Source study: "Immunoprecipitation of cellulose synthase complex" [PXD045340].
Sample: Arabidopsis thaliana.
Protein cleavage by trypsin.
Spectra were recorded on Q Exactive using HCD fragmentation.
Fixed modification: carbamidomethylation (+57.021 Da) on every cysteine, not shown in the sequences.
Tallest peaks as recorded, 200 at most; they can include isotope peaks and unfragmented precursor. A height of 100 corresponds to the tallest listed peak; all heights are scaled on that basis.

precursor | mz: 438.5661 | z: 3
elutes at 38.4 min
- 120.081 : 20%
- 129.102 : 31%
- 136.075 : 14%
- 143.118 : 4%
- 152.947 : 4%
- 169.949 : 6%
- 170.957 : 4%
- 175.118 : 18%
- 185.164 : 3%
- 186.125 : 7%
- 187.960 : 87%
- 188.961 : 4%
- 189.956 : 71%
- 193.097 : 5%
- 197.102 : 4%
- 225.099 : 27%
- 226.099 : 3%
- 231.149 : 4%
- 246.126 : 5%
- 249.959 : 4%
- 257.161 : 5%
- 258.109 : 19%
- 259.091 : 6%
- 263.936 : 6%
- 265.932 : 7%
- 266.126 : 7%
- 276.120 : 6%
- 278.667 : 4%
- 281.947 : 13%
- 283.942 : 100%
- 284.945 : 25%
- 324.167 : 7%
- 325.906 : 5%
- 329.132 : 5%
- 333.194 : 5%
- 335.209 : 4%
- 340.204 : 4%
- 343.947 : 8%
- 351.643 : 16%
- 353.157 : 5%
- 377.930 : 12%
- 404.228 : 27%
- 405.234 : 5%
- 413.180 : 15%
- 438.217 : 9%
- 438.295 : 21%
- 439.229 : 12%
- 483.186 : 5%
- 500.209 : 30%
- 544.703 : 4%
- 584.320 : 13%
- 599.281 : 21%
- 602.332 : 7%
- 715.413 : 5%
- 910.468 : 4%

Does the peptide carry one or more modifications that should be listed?
No modifications to list.

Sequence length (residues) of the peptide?
Its length is 12 residues.

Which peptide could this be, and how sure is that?
AGKFPTLVSHQE (0.99)

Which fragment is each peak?
276.120: y2; 413.180: y3; 500.209: y4; 599.281: y5; 910.468: y8; 257.161: b3; 404.228: b4; 602.332: b6; 715.413: b7; 258.109: y2-H2O; 259.091: y2-NH3; 483.186: y4-NH3; 120.081: b3-H2O²⁺; 584.320: b6-H2O; 324.167: int(VSH); 333.194: int(GKF); 353.157: int(SHQ); 405.234: b4 iso1

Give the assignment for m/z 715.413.
The signal at m/z 715.413 corresponds to b7, namely the first 7 residues (AGKFPTL), charge 1+.

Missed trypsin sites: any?
Count: 1. Location: after K3.

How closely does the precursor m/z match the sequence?
Error in ppm: -0.8 (calculated m/z 438.5665).